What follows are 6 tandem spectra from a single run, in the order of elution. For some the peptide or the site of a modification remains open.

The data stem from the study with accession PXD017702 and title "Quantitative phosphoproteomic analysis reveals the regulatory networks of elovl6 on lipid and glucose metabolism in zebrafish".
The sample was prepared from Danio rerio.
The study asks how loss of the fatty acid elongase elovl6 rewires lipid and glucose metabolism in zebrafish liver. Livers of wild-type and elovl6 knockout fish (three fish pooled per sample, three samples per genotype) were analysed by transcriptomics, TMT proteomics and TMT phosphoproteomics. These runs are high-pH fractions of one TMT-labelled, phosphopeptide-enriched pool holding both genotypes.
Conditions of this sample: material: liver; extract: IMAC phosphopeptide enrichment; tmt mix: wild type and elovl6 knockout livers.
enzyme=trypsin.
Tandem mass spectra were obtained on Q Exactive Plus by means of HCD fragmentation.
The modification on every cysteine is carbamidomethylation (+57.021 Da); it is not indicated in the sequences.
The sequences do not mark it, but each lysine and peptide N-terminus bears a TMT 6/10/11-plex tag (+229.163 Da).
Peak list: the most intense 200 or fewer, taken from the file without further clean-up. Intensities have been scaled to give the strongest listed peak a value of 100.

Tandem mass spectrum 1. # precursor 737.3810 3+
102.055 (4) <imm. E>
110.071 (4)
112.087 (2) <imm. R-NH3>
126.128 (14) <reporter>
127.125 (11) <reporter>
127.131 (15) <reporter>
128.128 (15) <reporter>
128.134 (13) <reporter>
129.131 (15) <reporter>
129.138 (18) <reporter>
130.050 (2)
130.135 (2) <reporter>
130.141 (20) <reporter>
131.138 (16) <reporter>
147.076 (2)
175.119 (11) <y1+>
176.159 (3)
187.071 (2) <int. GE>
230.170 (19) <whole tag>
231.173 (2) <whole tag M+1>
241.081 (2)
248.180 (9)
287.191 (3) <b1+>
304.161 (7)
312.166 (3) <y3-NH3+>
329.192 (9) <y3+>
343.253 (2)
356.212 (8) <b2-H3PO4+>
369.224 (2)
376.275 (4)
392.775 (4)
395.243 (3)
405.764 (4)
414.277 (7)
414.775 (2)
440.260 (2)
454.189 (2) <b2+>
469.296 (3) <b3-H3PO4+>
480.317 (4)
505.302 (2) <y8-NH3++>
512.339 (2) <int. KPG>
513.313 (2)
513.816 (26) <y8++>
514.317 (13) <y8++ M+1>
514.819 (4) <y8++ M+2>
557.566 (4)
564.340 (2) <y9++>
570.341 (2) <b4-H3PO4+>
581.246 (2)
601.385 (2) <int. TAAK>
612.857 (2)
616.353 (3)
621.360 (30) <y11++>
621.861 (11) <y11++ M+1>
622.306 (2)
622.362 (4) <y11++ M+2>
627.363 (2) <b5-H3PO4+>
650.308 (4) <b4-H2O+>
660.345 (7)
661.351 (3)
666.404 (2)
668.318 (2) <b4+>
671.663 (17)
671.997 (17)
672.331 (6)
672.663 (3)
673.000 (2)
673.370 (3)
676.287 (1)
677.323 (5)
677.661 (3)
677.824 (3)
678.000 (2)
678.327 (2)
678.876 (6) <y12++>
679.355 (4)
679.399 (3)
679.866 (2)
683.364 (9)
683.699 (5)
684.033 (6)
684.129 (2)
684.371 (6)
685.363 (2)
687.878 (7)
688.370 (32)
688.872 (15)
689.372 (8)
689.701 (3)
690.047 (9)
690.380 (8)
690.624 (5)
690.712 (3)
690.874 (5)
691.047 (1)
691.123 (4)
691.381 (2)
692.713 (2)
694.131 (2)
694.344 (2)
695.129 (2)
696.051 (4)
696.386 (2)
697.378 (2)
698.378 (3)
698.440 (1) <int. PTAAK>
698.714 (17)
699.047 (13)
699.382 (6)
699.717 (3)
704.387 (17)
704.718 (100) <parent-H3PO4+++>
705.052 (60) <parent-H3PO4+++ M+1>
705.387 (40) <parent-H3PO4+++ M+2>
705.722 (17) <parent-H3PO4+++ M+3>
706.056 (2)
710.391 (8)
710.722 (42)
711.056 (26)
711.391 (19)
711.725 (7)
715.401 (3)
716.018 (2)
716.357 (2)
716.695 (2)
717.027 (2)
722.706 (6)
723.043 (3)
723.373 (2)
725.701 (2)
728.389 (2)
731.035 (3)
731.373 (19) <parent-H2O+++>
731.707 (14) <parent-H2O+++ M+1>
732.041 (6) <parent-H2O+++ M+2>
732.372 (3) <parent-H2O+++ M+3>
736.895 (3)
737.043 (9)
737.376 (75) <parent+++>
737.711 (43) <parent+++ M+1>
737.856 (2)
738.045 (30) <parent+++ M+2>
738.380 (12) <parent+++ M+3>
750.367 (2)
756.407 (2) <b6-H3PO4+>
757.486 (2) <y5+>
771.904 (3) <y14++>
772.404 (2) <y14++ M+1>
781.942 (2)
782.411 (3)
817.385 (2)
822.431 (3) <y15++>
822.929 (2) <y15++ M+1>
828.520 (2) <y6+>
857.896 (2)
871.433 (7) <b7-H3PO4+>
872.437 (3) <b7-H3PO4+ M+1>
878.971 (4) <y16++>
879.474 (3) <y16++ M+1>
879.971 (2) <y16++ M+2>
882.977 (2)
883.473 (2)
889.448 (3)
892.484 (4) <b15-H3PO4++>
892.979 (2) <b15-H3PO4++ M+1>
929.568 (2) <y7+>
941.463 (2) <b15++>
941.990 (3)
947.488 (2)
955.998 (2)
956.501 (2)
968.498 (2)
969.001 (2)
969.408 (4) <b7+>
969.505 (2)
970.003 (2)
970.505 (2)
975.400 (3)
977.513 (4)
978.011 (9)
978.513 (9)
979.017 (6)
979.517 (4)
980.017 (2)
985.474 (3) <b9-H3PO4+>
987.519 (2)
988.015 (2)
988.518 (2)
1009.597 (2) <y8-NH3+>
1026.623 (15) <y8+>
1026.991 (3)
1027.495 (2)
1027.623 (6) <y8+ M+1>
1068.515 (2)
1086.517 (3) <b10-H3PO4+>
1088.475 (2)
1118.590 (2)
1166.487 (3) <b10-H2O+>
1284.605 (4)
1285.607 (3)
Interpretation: GS[Phospho]LTGEN[Deamidated]GGTPTAAKPGR [very likely, 90%]

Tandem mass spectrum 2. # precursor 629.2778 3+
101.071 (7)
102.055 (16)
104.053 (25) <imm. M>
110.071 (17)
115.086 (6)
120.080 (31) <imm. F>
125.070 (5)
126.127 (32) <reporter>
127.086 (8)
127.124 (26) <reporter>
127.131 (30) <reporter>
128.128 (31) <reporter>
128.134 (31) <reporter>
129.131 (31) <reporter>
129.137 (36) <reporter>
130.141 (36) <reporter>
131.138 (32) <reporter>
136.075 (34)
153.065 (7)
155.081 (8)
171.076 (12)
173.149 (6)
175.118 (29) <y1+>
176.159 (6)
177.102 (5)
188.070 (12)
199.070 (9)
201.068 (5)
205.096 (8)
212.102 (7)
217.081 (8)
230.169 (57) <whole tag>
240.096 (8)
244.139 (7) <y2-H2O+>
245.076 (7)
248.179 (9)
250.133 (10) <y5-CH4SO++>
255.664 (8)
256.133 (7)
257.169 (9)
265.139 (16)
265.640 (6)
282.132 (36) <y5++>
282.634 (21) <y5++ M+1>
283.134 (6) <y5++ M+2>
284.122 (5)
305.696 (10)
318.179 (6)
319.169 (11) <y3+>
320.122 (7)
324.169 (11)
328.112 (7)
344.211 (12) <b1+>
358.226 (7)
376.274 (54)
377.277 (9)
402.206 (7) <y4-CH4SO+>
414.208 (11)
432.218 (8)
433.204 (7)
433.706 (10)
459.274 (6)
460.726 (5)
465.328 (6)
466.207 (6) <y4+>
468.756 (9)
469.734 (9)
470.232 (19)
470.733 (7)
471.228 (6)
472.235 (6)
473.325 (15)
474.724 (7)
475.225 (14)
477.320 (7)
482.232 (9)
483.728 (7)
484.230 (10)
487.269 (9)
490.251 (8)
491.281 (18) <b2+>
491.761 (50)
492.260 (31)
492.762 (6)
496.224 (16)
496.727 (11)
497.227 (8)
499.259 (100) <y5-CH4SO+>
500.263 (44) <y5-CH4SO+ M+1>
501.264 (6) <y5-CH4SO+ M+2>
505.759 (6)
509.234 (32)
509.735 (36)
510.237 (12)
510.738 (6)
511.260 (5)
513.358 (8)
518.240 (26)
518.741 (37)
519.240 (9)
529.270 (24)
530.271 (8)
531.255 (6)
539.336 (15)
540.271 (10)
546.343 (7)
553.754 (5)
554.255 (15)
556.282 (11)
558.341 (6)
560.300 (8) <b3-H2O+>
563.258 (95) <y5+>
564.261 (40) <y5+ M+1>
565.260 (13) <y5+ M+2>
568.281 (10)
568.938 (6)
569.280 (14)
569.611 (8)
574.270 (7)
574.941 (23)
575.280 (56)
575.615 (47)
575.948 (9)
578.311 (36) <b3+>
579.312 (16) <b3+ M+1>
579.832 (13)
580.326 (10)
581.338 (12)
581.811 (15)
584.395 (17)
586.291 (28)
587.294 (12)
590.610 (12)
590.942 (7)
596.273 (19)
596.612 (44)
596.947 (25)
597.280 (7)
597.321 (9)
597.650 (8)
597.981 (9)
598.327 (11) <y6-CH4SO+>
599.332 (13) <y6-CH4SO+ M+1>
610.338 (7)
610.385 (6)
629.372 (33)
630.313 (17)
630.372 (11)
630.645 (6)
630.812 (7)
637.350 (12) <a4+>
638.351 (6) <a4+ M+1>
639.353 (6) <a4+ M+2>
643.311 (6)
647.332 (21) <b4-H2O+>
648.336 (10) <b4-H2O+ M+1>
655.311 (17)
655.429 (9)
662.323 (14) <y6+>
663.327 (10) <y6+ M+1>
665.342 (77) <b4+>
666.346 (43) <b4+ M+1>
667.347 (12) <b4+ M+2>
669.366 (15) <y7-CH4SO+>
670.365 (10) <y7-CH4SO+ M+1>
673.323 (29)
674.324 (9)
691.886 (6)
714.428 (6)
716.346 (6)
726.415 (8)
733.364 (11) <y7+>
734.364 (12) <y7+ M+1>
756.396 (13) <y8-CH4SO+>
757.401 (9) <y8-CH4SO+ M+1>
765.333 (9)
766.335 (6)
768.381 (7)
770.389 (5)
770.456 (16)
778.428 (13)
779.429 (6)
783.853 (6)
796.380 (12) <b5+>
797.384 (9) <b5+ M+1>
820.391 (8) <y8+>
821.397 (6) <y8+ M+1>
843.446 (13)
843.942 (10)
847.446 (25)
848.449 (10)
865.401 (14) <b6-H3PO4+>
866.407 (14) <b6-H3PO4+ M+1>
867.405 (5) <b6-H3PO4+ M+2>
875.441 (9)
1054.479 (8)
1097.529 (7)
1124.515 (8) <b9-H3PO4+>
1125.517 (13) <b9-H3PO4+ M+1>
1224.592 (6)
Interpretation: NFSSMS[Phospho]TSAVPM[Oxidation]GSR with an M+2 precursor [very likely, 85%]; alternatively NFSSMST[Phospho]SAVPM[Oxidation]GSR with an M+2 precursor [long shot, 10%]
Too few site-determining ions to place the modification firmly.

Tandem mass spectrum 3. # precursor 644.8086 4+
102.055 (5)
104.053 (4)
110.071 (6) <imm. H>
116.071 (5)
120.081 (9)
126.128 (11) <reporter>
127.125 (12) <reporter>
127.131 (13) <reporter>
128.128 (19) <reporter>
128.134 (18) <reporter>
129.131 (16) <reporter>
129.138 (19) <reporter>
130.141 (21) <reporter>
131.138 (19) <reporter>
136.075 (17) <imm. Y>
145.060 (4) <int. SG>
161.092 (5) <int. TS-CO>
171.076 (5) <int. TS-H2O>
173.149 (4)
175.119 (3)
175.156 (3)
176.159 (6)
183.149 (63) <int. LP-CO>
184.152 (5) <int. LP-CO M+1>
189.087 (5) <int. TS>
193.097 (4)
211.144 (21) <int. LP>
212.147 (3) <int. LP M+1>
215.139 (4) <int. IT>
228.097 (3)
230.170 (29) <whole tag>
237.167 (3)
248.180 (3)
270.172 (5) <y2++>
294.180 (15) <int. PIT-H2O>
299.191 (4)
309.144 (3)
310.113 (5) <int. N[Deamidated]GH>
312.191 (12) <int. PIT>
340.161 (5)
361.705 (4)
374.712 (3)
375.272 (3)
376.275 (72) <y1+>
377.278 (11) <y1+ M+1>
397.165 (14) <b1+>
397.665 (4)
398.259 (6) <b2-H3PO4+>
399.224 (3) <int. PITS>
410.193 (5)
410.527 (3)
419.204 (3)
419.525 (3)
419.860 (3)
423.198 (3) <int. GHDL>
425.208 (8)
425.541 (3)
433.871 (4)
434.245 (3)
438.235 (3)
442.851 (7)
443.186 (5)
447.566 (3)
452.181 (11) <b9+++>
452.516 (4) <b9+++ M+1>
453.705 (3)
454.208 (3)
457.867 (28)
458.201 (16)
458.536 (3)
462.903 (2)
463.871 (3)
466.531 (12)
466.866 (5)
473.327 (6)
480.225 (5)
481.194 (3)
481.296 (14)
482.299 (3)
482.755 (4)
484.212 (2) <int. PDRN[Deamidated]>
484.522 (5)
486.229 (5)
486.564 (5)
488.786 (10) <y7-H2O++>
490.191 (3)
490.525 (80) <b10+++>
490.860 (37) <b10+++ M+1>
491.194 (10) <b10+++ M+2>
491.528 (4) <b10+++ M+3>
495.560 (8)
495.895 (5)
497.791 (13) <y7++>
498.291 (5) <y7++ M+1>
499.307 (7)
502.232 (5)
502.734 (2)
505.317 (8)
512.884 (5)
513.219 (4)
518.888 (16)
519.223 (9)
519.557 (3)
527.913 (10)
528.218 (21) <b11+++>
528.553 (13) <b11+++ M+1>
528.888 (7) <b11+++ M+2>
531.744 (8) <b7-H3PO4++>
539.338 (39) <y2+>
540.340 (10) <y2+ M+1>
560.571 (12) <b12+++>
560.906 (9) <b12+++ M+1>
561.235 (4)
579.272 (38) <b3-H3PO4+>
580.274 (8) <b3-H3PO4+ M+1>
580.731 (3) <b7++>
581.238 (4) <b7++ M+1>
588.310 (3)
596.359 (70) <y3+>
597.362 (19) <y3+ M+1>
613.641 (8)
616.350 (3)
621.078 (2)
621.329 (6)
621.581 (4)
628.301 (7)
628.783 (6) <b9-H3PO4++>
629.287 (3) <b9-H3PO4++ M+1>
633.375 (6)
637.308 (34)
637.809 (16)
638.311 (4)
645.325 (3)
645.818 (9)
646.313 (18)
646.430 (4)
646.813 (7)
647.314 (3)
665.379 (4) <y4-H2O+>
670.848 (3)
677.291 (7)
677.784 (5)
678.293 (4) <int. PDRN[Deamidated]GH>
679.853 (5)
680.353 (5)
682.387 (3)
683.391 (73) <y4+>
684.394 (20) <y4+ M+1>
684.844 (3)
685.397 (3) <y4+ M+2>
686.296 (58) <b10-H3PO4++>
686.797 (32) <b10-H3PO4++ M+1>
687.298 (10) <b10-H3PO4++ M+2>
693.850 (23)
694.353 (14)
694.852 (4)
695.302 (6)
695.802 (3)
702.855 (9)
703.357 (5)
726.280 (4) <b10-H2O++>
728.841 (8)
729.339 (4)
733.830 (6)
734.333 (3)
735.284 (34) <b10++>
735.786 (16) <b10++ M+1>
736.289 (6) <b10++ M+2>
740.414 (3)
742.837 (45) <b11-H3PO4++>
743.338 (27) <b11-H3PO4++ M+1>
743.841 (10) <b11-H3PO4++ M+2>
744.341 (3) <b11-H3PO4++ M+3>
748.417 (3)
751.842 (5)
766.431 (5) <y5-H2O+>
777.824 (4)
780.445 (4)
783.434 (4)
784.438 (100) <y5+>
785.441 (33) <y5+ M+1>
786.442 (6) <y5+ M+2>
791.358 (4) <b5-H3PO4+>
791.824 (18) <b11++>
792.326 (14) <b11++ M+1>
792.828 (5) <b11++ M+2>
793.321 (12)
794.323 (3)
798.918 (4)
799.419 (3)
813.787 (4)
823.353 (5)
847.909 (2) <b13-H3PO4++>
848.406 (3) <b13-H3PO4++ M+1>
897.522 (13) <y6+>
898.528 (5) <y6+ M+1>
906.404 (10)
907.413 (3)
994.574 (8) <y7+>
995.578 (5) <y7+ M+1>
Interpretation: S[Phospho]VT[Phospho]PDRN[Deamidated]GHDLPITSGYK [very likely, 90%]

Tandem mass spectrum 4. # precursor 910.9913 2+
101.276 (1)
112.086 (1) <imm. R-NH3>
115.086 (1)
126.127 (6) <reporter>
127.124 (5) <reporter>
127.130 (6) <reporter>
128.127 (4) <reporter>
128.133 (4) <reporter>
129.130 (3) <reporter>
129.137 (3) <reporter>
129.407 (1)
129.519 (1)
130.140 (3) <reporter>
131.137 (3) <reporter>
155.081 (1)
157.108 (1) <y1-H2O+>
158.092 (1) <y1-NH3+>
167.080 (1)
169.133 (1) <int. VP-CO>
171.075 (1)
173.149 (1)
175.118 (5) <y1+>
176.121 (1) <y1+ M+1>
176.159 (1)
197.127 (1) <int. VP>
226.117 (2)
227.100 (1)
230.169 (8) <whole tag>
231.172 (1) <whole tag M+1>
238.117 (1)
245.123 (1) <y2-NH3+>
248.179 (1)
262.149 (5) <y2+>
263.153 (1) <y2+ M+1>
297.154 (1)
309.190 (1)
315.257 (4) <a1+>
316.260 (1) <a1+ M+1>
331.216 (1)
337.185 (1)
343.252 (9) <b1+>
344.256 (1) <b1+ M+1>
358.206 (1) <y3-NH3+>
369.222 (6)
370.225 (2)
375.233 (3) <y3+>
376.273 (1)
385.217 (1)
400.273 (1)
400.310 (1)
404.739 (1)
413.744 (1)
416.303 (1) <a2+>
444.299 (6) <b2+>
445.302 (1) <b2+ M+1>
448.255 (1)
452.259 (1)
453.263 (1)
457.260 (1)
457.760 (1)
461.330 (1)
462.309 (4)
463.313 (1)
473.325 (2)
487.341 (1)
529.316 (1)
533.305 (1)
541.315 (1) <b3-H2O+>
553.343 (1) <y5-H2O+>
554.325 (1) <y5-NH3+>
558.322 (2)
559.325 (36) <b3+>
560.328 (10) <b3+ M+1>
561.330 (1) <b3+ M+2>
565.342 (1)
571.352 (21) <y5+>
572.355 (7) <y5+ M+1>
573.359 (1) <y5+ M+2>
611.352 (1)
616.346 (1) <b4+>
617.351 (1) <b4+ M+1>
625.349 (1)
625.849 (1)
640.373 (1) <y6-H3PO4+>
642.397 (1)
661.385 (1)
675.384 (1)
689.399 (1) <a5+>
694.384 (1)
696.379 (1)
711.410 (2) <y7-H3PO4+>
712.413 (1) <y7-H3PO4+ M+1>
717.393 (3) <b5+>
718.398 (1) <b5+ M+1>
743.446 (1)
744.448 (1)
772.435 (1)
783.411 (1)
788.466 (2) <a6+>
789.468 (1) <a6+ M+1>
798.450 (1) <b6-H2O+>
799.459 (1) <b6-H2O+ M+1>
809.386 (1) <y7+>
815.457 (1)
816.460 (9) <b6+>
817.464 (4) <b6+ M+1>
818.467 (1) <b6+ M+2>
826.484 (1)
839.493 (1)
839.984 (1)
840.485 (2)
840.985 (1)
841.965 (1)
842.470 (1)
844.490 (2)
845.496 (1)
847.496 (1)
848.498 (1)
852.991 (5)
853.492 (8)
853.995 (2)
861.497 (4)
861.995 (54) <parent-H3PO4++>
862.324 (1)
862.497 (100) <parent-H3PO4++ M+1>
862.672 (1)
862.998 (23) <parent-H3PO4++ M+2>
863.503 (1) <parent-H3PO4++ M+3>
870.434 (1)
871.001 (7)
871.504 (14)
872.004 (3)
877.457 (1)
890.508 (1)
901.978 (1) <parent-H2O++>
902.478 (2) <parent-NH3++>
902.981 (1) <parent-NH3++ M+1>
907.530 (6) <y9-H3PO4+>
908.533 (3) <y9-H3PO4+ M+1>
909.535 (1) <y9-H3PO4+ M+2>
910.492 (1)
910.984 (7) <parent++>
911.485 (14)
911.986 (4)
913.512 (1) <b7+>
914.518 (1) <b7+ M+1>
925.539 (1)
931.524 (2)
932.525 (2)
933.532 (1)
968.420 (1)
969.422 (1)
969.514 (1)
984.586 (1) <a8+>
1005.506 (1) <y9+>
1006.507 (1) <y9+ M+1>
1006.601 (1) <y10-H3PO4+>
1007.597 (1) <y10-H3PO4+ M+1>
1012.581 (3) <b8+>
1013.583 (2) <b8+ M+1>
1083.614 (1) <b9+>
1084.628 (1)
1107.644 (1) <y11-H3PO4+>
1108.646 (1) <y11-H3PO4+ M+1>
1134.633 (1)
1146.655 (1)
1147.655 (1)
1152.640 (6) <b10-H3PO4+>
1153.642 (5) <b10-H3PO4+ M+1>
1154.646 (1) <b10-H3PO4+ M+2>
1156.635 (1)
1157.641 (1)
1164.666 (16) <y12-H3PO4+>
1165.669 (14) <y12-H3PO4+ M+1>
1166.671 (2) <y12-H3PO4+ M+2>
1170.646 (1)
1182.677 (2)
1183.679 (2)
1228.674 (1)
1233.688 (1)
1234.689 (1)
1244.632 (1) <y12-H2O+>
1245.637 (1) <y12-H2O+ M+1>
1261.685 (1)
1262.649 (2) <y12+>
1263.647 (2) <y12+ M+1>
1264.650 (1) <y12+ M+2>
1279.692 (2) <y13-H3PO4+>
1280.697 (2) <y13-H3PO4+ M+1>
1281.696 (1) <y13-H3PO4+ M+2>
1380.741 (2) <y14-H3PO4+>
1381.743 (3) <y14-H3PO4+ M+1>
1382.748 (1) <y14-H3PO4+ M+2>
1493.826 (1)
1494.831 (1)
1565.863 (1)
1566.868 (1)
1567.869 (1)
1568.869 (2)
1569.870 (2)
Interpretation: LTN[Deamidated]GTVPVAS[Phospho]PVLSR [very likely, 90%]

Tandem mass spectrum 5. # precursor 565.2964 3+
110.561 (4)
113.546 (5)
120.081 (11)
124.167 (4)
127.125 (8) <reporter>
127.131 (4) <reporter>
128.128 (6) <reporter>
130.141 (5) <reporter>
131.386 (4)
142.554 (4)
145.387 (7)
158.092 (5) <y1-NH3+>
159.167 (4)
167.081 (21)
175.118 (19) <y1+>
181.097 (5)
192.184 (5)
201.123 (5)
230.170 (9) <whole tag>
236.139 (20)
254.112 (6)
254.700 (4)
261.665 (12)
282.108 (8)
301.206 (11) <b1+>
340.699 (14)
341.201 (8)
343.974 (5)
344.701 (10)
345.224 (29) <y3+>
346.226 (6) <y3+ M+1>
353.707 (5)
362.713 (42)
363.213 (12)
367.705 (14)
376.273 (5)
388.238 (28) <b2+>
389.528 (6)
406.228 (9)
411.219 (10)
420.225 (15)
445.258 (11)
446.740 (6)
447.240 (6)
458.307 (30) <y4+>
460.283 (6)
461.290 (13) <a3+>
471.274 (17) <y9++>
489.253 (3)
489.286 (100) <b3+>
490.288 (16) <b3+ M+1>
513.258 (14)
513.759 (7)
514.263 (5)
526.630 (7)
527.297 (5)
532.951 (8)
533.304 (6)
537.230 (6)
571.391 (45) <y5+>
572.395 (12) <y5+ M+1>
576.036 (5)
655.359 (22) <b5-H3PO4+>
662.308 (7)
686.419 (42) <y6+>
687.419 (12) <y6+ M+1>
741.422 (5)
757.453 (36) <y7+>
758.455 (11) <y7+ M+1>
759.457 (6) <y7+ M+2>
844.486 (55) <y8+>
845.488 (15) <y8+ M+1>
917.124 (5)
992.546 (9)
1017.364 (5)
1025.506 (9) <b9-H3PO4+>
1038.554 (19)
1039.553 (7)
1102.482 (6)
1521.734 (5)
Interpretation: ASTPS[Phospho]PSADLLGLR [very likely, 95%]

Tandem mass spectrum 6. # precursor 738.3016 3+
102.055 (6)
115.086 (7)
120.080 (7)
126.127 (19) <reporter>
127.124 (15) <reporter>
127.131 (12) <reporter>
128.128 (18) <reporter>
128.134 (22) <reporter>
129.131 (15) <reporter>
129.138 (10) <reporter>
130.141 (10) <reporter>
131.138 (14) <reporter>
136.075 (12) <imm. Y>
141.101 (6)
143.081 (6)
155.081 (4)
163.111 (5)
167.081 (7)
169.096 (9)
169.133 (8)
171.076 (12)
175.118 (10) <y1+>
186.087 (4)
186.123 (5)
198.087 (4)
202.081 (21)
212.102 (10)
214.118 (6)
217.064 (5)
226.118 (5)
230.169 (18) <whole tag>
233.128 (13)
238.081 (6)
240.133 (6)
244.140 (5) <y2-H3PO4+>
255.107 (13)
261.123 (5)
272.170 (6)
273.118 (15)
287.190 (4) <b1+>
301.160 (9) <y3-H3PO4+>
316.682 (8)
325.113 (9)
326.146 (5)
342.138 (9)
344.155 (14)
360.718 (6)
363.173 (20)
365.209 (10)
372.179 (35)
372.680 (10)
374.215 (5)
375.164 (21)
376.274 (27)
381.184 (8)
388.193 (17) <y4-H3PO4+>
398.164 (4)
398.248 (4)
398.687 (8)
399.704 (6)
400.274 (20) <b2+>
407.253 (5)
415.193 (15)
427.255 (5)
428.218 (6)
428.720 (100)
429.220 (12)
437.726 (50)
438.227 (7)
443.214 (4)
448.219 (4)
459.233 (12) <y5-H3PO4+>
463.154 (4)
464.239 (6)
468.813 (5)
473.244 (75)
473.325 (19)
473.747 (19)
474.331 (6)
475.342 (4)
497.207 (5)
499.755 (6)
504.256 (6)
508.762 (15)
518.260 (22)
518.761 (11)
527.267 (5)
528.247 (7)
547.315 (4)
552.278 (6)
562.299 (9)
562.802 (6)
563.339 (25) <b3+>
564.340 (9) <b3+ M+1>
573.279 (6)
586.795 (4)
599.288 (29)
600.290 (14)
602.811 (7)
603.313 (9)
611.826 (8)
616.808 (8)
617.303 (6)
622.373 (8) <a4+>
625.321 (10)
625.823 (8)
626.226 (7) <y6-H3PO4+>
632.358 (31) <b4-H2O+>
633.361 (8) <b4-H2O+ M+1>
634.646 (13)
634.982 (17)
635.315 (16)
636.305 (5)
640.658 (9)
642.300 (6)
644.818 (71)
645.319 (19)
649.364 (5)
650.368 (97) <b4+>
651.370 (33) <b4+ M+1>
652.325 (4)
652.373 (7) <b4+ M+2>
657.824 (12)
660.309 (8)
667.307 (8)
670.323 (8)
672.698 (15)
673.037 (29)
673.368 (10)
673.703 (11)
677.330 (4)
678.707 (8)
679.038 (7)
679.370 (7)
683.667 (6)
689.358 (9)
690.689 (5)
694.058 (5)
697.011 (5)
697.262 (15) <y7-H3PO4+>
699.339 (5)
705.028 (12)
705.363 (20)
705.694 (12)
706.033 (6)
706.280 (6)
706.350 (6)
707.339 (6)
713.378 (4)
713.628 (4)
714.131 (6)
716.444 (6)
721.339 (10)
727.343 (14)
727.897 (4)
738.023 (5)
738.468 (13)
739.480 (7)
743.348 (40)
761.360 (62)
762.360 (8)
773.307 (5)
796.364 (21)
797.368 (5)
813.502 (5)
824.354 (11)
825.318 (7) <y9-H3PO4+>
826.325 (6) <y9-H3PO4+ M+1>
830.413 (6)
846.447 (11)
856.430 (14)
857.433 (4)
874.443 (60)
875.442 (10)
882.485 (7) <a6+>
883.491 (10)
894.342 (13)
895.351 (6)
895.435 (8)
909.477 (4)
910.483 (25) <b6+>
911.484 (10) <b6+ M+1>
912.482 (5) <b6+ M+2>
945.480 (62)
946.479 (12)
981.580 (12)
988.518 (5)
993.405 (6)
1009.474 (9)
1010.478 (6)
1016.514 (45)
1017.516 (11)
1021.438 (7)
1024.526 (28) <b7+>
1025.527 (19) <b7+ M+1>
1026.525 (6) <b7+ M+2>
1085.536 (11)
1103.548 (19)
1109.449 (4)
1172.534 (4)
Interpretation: GLYSPYNVS[Phospho]GAAS[Phospho]ASGS[Phospho]R [toss-up, 60%]; alternatively GLYSPYNVS[Phospho]GAAS[Phospho]AS[Phospho]GSR [long shot, 15%]
Too few site-determining ions to place the modification firmly.